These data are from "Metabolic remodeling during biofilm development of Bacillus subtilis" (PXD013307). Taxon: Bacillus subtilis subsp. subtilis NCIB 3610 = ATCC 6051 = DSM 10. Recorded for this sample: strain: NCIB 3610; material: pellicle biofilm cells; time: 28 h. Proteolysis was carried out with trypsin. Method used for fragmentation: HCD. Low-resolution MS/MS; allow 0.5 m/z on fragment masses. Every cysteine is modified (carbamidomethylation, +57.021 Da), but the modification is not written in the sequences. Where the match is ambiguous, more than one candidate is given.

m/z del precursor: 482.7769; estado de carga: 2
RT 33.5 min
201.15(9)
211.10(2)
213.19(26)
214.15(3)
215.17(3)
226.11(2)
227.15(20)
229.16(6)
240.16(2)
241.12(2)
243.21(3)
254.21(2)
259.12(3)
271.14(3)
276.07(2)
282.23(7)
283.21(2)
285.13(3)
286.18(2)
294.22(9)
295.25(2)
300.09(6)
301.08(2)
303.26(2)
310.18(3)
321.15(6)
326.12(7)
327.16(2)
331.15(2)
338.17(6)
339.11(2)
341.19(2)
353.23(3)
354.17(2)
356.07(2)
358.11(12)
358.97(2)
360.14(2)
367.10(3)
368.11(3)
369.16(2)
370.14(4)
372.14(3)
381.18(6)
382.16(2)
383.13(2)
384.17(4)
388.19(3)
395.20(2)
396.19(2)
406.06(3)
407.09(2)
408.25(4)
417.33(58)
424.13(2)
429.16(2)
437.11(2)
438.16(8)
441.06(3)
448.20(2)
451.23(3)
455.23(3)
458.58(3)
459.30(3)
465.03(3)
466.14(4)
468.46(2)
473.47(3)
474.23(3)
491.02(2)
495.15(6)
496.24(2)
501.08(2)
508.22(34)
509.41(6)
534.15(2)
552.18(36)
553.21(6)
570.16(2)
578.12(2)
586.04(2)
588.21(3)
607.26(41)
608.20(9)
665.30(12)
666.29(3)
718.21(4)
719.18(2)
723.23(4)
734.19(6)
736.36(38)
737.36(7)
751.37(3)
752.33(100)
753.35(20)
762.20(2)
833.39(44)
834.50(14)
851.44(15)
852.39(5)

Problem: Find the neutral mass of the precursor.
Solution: The calculation (m/z − 1.00728) × 2 returns 963.539 Da.

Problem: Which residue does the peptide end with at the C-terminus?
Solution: Residue: lysine (K).

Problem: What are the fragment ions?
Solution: y2 +FK (294.22) | y3 +S (381.18) | y4 +G (438.16) | y5 +G (495.15) | y6 +G (552.18) | y7 +L (665.30) | y8 +S (752.33) | y9 +V (851.44) | b2 +IV (213.19) | b3 +S (300.09) | y2-H2O (276.07) | y9-H2O(2+) (417.33) | y3 M+1 (382.16) | y5 M+1 (496.24) | y6 M+1 (553.21) | y7 M+1 (666.29) | y8 M+1 (753.35) | y9 M+1 (852.39)

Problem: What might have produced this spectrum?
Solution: IVSLGGGSFK [confident, 99%]

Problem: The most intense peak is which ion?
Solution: The peak at m/z 752.33 is y8: the last 8 residues (SLGGGSFK), charge 1+.

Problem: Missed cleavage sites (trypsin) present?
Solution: Missed cleavages: none.

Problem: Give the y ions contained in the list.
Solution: y2, y3, y4, y5, y6, y7, y8 and y9.

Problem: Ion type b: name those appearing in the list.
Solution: b2 and b3.